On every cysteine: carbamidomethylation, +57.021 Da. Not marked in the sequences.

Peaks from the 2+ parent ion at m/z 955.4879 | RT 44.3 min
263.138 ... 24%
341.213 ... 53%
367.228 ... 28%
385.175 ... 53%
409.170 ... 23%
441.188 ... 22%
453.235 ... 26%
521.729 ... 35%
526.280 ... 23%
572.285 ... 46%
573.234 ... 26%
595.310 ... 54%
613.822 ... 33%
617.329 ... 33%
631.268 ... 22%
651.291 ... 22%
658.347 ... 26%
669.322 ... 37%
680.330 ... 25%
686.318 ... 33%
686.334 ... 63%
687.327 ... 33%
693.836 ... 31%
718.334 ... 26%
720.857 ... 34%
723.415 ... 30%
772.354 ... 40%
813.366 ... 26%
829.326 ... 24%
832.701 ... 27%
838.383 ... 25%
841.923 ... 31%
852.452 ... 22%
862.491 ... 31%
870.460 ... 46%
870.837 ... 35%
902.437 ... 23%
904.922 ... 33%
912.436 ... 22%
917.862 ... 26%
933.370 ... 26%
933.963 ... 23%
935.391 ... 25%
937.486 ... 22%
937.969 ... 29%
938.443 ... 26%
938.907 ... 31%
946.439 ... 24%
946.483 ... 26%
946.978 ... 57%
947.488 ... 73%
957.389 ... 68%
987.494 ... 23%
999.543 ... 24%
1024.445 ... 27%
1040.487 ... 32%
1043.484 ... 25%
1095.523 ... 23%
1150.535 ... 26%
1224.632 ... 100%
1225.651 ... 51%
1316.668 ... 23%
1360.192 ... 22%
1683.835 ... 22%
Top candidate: INLESEPQEFKPIGTAH
Probability: 99%
Modifications: none | Chemical formula: C85H132N22O28 | Calculated mass: 1908.9581 Da | Precursor mass error: +1.6 ppm | Bond coverage: 8 of 16 | Measured neutral mass: 1908.961 Da | Termini: one end was not made by the enzyme
Peak assignments: 1224.63 (y11), 947.49 (precursor-NH3++ M+1), 686.33 (b6), 946.98 (precursor-NH3++), 595.31 (y6), 341.21 (b3), 720.86 (y13++), 1040.49 (b9), 841.92 (y15++), 723.42 (y7), 453.24 (b4-NH3), 946.48 (precursor-H2O++), 1683.84 (b15)

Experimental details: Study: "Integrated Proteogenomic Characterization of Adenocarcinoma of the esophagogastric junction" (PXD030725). The sample material stems from Homo sapiens. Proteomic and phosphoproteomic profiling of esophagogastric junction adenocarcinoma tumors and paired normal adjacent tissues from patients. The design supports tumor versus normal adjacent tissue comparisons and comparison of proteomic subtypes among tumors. Proteins were cut into peptides with trypsin. Which instrument? autoflex.